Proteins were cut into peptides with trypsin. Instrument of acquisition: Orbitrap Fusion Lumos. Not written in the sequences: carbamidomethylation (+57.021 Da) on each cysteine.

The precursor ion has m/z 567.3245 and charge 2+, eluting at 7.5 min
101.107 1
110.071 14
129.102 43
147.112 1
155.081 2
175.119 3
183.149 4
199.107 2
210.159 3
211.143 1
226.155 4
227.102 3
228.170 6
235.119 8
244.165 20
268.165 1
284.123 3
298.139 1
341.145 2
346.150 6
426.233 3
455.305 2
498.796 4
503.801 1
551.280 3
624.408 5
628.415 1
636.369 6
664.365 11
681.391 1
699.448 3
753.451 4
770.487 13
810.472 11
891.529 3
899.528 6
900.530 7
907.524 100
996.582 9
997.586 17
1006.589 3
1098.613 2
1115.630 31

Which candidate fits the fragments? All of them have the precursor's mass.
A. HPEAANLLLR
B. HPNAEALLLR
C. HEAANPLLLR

A
A count of matched b and y ions gives 8 for A, 5 for B and 3 for C.

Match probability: 99%
Labelled peaks: y1 175.119, y5 628.415, y6 699.448, y7 770.487, y8 899.528, y9 996.582, y9^2 498.796, b2 235.119, b3-H2O 346.150, immonium H 110.071